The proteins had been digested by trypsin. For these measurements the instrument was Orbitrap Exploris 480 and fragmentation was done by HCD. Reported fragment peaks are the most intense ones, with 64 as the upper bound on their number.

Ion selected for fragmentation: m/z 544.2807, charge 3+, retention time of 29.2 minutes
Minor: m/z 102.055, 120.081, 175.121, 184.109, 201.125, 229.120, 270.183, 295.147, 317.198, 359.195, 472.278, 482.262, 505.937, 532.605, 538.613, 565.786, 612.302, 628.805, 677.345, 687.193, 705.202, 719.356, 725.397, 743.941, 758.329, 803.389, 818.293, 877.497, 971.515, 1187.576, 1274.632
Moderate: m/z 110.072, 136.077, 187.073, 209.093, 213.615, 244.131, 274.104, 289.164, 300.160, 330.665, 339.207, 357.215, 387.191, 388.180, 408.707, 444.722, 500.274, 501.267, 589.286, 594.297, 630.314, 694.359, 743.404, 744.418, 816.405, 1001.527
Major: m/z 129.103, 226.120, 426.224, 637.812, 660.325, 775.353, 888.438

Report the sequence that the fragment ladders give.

The precursor at m/z 544.2807, charge 3+, has a neutral mass of 1629.820 Da.

Take water plus a proton (19.018) as the start and read the y series from the C-terminus:
y1 175.121: +156.103 = R
y2 289.164: +114.043 = N
y3 426.224: +137.060 = H
y4 589.286: +163.062 = Y
y5 660.325: +71.039 = A
y6 775.353: +115.028 = D
y7 888.438: +113.085 = L/I
y8 1001.527: +113.089 = L/I
y10 1187.576: +186.049 = a mass that would fit A + D, or E + G
The whole peptide (MH+) lies 443.25 above the last y ion, matching residues not identified by this step

b ions read from the N-terminal end; the starting point is a proton (1.007):
b2 244.131: +243.124 = a mass that would fit D + K, or R + S
b3 357.215: +113.084 = L/I
b5 501.267: +144.052 = a mass that would fit G + S
b6 630.314: +129.047 = E
b7 743.404: +113.090 = L/I
b9 971.515: +228.111 = a mass that would fit D + L/I, or E + V, or M + P

Given the precursor mass, the b ion at 357.215 and the y ion at 1187.576 break bonds that are 87.04 apart: S
Given the precursor mass, the b ion at 501.267 and the y ion at 1187.576 break bonds that are 57.01 apart: G

The steps fix {243.124}LSGELLDAYHNR, where a mass stands for residues that they leave open. Each L may be isoleucine.

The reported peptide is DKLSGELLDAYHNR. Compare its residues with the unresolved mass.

The gap of 243.124 is DK, calculated 243.122.
Total: 1629.811 Da calculated, 1629.820 Da from the precursor.

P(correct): 0.99
Ions assigned:
175.121,y1
289.164,y2
426.224,y3
213.615,y3²⁺
589.286,y4
295.147,y4²⁺
660.325,y5
330.665,y5²⁺
775.353,y6
388.180,y6²⁺
888.438,y7
444.722,y7²⁺
1001.527,y8
565.786,y9²⁺
1187.576,y10
594.297,y10²⁺
1274.632,y11
637.812,y11²⁺
694.359,y12²⁺
505.937,y13³⁺
244.131,b2
357.215,b3
501.267,b5
630.314,b6
743.404,b7
971.515,b9
758.329,y6-NH3
628.805,y11-H2O²⁺
226.120,b2-H2O
339.207,b3-H2O
612.302,b6-H2O
725.397,b7-H2O
538.613,p-NH3³⁺
187.073,internal-GE
201.125,internal-LS
229.120,internal-LD
274.104,internal-SGE
300.160,internal-GEL
387.191,internal-LSGE
102.055,imm(E)
110.072,imm(H)
136.077,imm(Y)